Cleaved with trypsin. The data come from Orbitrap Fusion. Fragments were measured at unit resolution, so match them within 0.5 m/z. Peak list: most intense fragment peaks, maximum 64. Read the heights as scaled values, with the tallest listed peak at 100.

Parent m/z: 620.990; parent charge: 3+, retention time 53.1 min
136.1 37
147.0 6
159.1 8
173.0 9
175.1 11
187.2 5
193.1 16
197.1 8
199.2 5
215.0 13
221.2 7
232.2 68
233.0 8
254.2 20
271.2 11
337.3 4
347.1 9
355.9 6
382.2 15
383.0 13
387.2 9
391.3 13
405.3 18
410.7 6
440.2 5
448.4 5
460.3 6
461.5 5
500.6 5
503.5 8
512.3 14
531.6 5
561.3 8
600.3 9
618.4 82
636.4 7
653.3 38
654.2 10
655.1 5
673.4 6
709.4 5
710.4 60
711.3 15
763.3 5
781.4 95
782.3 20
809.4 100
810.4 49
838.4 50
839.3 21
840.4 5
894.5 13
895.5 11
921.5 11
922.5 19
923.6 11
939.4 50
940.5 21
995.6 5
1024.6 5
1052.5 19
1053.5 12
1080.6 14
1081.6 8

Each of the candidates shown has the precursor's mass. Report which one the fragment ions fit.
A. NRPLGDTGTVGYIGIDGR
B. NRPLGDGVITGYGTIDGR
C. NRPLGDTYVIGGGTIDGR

B.

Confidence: near certain, 99%
Labelled peaks: 136.1 -> Y immonium | 175.1 -> y1 | 232.2 -> y2 | 254.2 -> b2-NH3 | 271.2 -> b2 | 347.1 -> y3 | 355.9 -> b7(2+) | 391.3 -> y7(2+) | 405.3 -> b8(2+) | 460.3 -> y4 | 503.5 -> b10-H2O(2+) | 512.3 -> b10(2+) | 561.3 -> y5 | 600.3 -> y6-H2O | 618.4 -> y6 | 636.4 -> b6-NH3 | 653.3 -> b6 | 654.2 -> b6 iso1 | 710.4 -> b7 | 711.3 -> b7 iso1 | 763.3 -> y7-H2O | 781.4 -> y7 | 782.3 -> y7 iso1 | 809.4 -> b8 | 810.4 -> b8 iso1 | 838.4 -> y8 | 839.3 -> y8 iso1 | 922.5 -> b9 | 923.6 -> b9 iso1 | 939.4 -> y9 | 940.5 -> y9 iso1 | 1052.5 -> y10 | 1053.5 -> y10 iso1 | 1080.6 -> b11 | 1081.6 -> b11 iso1